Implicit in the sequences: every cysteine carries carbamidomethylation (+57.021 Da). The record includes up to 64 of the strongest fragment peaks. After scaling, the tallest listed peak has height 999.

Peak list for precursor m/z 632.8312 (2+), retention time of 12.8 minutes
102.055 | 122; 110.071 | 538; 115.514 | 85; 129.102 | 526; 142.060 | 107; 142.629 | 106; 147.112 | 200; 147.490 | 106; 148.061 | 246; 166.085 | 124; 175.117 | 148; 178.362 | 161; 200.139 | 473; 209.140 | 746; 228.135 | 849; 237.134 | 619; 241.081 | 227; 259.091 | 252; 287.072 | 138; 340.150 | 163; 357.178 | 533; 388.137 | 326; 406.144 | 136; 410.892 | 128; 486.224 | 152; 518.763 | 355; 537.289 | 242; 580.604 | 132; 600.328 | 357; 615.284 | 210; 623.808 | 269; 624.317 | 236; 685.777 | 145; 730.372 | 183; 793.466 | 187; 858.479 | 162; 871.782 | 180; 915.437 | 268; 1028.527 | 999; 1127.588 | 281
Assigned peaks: {"175.117": "y1", "537.289": "y4", "915.437": "y7", "1028.527": "y8", "1127.588": "y9", "237.134": "b2", "209.140": "a2", "624.317": "p-NH3++", "110.071": "immonium H"}
Match: HVLNTYPHQR (confidence 99%)
Calculated monoisotopic mass: 1263.6473 Da; Error: +0.5 ppm; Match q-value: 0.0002; Source protein: phosphoenolpyruvate--protein phosphotransferase (VC_0672, Q9KU52); Position in protein: 485-494; Observed mass: 1263.648 Da; Order taken from the database: N4-Y6, P7-Q9

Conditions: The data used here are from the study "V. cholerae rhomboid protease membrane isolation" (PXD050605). Source species: Vibrio cholerae O1 biovar El Tor str. N16961. Sample details: strain: N16961; material: membrane fraction; fraction: gel band 10. Proteins were proteolysed with trypsin. Tandem mass spectra were obtained on Orbitrap Fusion Lumos.